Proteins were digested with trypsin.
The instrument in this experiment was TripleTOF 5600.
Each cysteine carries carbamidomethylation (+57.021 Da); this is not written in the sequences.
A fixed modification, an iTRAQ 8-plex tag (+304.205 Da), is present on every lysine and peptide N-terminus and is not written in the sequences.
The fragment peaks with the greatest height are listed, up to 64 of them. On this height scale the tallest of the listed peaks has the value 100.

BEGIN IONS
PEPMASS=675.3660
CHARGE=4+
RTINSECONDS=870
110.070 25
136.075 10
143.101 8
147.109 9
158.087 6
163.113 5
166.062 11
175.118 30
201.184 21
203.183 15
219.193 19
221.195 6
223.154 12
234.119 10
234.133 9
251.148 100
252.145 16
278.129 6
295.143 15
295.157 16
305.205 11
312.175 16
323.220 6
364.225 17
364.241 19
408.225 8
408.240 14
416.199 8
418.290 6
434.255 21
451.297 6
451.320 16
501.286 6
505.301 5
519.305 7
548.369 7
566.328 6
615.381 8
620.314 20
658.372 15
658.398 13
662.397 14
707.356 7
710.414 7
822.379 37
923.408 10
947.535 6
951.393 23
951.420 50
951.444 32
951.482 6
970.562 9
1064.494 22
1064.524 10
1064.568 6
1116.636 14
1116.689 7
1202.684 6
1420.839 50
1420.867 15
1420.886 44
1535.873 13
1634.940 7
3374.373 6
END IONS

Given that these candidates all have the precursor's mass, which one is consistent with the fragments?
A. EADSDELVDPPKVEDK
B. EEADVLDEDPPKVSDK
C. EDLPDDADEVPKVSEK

A fits best. Count of matched b and y ions: 12 for A, 2 for B and 2 for C.

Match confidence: 99%
Annotated peaks:
b6: 951.42
b5: 822.38
b7: 1064.49
b1: 434.26
b3: 620.31
y1: 451.32
y7: 1420.87
y6 2+: 662.40
y8: 1535.87
b4: 707.36
y9: 1634.94
b2: 505.30